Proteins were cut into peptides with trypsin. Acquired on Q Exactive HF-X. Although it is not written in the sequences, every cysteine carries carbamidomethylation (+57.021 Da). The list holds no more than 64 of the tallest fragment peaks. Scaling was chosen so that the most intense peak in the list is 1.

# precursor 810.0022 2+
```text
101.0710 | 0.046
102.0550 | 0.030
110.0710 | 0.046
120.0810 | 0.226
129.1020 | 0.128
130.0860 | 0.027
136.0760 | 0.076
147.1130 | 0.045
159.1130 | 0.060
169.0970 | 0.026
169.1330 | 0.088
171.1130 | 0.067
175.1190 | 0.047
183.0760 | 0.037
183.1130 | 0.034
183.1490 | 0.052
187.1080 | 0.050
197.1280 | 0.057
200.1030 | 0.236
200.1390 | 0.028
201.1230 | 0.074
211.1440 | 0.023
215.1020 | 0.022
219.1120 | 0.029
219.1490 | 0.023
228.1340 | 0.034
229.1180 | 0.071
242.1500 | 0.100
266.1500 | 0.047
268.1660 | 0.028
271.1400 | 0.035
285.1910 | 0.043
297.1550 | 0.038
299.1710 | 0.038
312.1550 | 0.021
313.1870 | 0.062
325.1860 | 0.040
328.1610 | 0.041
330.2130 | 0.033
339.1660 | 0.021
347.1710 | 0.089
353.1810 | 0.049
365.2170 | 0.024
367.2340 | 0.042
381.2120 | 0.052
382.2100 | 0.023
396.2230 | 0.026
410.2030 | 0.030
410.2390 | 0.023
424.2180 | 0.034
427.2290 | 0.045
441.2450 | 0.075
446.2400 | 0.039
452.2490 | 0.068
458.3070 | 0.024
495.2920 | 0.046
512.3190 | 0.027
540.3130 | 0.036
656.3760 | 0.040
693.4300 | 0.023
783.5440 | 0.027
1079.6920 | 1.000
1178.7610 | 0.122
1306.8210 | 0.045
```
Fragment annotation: imm(Q) at 101.0710 | b2 at 171.1130 | y1 at 175.1190 | internal GAA at 200.1030 | b3 at 242.1500 | internal VPA at 268.1660 | internal AAQ at 271.1400 | a4 at 285.1910 | internal PAQ at 297.1550 | internal AQV at 299.1710 | b4 at 313.1870 | internal QVP at 325.1860 | internal GAAQ at 328.1610 | internal AQVP at 396.2230 | internal PAQL at 410.2390 | b5-NH3 at 424.2180 | b5 at 441.2450 | y4 at 458.3070 | a6 at 512.3190 | b6 at 540.3130 | y7 at 783.5440 | y10 at 1079.6920 | y11 at 1178.7610 | y12 at 1306.8210
Call: LGAAQVPAQLLVAVLR [99%]
Mods: none; Elemental formula: C74H131N21O19; Calculated monoisotopic mass: 1617.9930 Da; Precursor mass error: -2.0 ppm; Matched intensity: 53%; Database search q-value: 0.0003; Observed mass: 1617.990 Da